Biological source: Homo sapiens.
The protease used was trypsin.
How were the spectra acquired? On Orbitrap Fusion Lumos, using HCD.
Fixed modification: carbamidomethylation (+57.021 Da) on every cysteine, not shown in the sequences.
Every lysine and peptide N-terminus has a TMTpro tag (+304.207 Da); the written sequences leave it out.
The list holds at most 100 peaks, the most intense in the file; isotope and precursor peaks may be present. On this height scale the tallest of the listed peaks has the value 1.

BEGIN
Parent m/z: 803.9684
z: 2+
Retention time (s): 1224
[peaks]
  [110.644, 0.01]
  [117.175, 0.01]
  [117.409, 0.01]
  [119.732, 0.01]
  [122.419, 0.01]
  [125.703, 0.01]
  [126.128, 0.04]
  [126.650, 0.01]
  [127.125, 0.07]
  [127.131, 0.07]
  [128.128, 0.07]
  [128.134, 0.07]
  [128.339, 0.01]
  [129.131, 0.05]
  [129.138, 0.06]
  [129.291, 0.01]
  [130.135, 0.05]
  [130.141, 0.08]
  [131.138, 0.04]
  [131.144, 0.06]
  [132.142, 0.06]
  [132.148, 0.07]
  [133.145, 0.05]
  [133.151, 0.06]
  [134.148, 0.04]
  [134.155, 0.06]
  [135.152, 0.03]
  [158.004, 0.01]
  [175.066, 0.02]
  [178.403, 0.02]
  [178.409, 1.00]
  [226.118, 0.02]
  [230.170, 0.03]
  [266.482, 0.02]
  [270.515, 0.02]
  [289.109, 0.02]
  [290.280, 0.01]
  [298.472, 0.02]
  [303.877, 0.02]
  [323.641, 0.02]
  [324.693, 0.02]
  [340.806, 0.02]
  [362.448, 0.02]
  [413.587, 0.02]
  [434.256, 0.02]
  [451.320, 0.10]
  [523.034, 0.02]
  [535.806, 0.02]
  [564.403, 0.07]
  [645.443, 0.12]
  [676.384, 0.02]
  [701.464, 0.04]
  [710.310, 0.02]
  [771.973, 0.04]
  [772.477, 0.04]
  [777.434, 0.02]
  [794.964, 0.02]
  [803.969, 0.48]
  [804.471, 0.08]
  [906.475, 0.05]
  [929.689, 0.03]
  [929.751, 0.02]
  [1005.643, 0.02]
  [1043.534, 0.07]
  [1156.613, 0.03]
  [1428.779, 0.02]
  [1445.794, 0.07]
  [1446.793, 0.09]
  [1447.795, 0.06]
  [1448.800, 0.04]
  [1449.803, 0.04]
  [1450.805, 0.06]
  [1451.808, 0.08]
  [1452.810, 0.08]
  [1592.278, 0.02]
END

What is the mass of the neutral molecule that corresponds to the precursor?
1605.922 Da, found by subtracting 1.00728 from the m/z and multiplying the difference by 2.

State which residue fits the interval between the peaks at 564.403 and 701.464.
They sit 137.061 apart, and that matches histidine (H) (residue mass 137.059).

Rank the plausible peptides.
1. EELTEHIK | 98%

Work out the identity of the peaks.
451.32  y1 +K
564.40  y2 +I
701.46  y3 +H
434.26  b1 +E
676.38  b3 +EL
777.43  b4 +T
906.48  b5 +E
1043.53  b6 +H
1156.61  b7 +I
794.96  precursor-H2O^2
803.97  precursor^2
126.13  reporter ion
127.13  reporter ion
127.13  reporter ion
128.13  reporter ion
128.13  reporter ion
129.13  reporter ion
129.14  reporter ion
130.14  reporter ion
130.14  reporter ion
131.14  reporter ion
131.14  reporter ion
132.14  reporter ion
132.15  reporter ion
133.15  reporter ion
133.15  reporter ion
134.15  reporter ion
134.16  reporter ion
135.15  reporter ion
804.47  precursor^2 M+1

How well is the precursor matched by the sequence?
Calculation gives m/z 803.9684, hence an error of 0.0 ppm.

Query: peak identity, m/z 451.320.
m/z 451.320 is labelled y1, which refers to the last residue (K), charge 1+.